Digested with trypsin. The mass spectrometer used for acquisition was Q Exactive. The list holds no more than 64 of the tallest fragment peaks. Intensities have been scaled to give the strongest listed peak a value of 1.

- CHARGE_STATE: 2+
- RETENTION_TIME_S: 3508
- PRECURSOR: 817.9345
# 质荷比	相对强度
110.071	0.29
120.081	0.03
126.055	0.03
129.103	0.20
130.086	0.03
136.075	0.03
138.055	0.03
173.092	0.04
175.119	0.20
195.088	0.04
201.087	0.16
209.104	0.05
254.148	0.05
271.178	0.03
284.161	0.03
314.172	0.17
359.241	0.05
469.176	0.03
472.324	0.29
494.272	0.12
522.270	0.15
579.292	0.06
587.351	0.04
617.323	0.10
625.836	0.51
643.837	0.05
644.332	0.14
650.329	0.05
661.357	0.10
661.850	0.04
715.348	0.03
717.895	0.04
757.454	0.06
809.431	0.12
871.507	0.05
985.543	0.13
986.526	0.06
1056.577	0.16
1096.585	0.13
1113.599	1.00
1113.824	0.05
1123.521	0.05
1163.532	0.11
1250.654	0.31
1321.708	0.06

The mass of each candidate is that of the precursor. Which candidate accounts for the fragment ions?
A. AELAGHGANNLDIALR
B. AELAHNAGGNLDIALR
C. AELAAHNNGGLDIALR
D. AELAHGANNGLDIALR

AELAHGANNGLDIALR (D). A count of matched b and y ions gives 14 for A, 15 for B, 13 for C and 20 for D.

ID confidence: secure
Fragment annotation: 110.071 -> H immonium; 173.092 -> a2; 175.119 -> y1; 195.088 -> int. HG; 201.087 -> b2; 209.104 -> int. AH; 271.178 -> y2-NH3; 314.172 -> b3; 359.241 -> y3; 472.324 -> y4; 494.272 -> a5; 522.270 -> b5; 579.292 -> b6; 587.351 -> y5; 617.323 -> y12-NH3++; 625.836 -> y12++; 650.329 -> b7; 661.357 -> y13++; 717.895 -> y14++; 757.454 -> y7; 809.431 -> precursor-NH3++; 871.507 -> y8; 985.543 -> y9; 1056.577 -> y10; 1096.585 -> y11-NH3; 1113.599 -> y11; 1163.532 -> b12; 1250.654 -> y12; 1321.708 -> y13